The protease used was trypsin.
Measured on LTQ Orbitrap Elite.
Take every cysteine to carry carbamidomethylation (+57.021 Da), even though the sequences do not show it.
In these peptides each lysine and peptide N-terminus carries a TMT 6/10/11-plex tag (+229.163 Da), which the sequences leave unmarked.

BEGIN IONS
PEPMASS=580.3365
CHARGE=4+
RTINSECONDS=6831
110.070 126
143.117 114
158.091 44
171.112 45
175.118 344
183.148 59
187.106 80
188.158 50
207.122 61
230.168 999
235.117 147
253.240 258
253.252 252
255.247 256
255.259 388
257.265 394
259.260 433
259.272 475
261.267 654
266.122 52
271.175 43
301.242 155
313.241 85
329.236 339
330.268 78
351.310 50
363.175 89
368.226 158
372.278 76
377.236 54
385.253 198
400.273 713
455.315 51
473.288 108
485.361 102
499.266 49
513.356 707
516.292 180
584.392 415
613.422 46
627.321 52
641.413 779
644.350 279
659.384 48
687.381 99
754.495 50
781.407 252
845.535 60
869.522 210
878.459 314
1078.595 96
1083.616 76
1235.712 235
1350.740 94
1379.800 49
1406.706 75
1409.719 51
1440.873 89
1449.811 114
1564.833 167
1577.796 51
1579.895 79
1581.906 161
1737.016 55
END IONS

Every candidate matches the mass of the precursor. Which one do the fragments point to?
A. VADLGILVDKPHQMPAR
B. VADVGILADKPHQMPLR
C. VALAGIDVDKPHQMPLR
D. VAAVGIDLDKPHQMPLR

VALAGIDVDKPHQMPLR, labeled C. b and y ions matched in the spectrum: 4 for A, 12 for B, 19 for C and 12 for D.

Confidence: high
Ion assignments: 110.07 -> immonium H, 143.12 -> int. GI-CO, 158.09 -> y1-NH3, 171.11 -> int. GI, 175.12 -> y1, 207.12 -> int. PH-CO, 230.17 -> cleaved tag, 235.12 -> int. PH, 266.12 -> int. HQ, 271.18 -> y2-NH3, 301.24 -> a1, 329.24 -> b1, 363.18 -> int. PHQ, 368.23 -> y3-NH3, 372.28 -> a2, 385.25 -> y3, 400.27 -> b2, 455.32 -> int. KP, 473.29 -> int. DK, 485.36 -> a3, 499.27 -> y4-NH3, 513.36 -> b3, 516.29 -> y4, 584.39 -> b4, 613.42 -> a5, 627.32 -> y5-NH3, 641.41 -> b5, 644.35 -> y5, 687.38 -> int. DVDK, 754.50 -> b6, 781.41 -> y6, 869.52 -> b7, 878.46 -> y7, 1083.62 -> b9, 1235.71 -> y8, 1350.74 -> y9, 1440.87 -> b10, 1449.81 -> y10, 1564.83 -> y11